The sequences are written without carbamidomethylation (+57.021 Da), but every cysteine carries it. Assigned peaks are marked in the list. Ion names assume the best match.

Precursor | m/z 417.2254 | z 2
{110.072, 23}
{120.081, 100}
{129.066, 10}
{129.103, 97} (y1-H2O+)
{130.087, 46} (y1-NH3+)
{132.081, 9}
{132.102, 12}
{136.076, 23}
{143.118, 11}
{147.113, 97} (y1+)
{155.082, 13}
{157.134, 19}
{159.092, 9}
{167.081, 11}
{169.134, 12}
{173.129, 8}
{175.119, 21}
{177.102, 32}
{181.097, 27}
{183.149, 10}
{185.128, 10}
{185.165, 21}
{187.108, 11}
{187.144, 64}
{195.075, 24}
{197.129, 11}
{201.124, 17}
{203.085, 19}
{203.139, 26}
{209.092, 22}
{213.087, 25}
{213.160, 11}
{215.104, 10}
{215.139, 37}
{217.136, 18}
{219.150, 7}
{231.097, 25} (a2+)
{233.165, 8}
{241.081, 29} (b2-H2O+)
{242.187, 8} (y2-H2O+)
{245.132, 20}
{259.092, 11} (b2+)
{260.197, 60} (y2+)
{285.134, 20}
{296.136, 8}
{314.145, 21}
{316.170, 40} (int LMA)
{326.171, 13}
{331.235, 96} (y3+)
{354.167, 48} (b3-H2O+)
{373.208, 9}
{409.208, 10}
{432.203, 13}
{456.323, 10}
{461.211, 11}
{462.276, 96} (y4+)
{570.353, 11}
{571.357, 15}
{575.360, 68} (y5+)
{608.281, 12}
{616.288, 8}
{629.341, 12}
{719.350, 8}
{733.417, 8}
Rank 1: EELMALK, 0.99
Mods: none
Molecular formula: C36H64N8O12S
Theoretical neutral mass: 832.4364 Da
Bond coverage: 5 of 6
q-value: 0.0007
Precursor neutral mass: 832.436 Da

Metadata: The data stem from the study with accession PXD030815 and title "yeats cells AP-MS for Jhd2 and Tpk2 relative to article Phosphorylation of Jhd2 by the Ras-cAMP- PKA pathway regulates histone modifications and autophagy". The sample was sourced from Saccharomyces cerevisiae. The sample: material: affinity-purified protein complexes from cell lysate; medium: YPD rich medium; time: grown to OD600 1.0; extract: anti-FLAG or IgG bead affinity purification, on-bead trypsin digest. Protease for the digest: trypsin. Data were collected with HCD fragmentation on Q Exactive HF.